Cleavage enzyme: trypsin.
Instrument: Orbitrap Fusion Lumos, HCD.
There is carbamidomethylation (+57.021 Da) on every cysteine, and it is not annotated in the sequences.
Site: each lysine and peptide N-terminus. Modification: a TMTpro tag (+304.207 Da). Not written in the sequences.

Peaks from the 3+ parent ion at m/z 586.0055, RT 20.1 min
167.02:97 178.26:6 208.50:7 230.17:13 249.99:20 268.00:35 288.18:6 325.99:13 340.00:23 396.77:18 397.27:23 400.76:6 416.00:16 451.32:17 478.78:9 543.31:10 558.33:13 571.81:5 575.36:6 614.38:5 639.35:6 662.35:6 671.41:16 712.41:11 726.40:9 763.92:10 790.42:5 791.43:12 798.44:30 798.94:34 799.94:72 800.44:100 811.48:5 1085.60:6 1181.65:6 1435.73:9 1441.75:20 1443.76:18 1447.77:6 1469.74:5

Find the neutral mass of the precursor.
Neutral mass: 1754.995 Da; formula: (m/z − 1.00728) × 3.

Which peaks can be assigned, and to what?
451.32,y1 +K
614.38,y2 +Y
671.41,y3 +G
800.44,y4 +E
1181.65,y8
575.36,b2 +RN
288.18,b2++
478.78,b6++
1085.60,b7 +E
543.31,b7++
571.81,b8++ +G
558.33,b2-NH3
712.41,b4-NH3
811.48,b5-NH3

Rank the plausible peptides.
1. RNPGVQEGYK (firm)

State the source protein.
Bifunctional phosphoribosylaminoimidazole carboxylase/phosphoribosylaminoimidazole succinocarboxamide synthetase (Paics, Q9DCL9), residues 111 to 120.